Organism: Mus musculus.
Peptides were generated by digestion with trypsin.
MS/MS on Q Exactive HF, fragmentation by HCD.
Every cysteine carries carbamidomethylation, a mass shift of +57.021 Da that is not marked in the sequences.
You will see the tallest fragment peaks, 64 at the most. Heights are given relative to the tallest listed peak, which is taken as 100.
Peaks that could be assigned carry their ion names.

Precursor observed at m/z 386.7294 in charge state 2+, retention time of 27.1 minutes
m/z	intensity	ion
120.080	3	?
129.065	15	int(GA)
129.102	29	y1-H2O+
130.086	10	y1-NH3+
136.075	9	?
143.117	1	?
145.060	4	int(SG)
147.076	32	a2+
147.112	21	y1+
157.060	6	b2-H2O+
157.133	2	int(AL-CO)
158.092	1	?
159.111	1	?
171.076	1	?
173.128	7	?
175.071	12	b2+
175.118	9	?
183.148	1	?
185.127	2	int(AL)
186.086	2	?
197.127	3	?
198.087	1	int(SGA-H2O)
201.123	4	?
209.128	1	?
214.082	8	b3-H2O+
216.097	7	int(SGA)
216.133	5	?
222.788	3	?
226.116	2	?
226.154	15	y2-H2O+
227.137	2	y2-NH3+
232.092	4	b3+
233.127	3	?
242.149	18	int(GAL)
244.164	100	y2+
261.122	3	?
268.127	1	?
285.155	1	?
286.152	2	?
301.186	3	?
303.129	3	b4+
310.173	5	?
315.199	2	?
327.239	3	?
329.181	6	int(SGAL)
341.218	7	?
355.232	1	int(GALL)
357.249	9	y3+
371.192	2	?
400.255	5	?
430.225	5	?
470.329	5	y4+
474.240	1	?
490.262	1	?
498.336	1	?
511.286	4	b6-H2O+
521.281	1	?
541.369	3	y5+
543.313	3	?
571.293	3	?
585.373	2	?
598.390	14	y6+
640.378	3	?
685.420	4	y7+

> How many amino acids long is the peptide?
Residue count: 8.

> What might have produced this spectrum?
SSGALLPK
Probability correct: 0.90
Other candidates: KSAELPK (0.05)

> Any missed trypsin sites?
It has none.